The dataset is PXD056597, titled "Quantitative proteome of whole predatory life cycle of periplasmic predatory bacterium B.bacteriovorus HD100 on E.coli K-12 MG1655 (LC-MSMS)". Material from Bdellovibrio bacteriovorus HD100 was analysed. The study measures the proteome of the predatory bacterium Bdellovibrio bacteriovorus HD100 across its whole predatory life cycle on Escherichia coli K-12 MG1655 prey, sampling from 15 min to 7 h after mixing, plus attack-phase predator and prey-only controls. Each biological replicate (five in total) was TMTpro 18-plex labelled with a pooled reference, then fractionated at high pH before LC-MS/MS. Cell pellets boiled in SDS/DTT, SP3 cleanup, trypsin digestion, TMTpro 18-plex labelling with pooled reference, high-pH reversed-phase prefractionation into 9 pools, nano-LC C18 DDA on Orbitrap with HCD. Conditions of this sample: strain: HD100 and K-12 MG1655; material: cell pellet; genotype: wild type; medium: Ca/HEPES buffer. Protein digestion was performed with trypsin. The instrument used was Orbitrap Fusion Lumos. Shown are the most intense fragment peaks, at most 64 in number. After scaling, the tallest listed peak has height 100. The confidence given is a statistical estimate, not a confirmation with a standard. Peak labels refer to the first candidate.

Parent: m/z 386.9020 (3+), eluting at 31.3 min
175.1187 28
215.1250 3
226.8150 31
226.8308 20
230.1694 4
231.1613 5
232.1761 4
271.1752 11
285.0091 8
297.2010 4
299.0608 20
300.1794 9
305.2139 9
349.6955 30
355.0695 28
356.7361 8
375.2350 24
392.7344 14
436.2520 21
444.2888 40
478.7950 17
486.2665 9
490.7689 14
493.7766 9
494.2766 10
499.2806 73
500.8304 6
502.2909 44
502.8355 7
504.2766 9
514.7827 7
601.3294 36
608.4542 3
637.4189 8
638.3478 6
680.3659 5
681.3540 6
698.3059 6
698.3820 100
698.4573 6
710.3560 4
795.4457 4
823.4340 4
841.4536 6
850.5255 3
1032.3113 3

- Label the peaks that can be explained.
  175.1187 y1, 375.2350 y3, 504.2766 y4, 601.3294 y5, 698.3820 y6, 349.6955 y6^2, 231.1613 b1^2, 392.7344 b4^2, 436.2520 b5^2, 271.1752 y2-NH3, 486.2665 y4-H2O, 680.3659 y6-H2O, 681.3540 y6-NH3, 305.2139 cleaved tag

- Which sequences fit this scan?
  [+304.2071]-RPPESIR
Match probability: 99%
Also possible: none

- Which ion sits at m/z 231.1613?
  m/z 231.1613 is assigned as b1^2, that is, the first residue (R), charge 2+.

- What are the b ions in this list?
  b1, b4 and b5.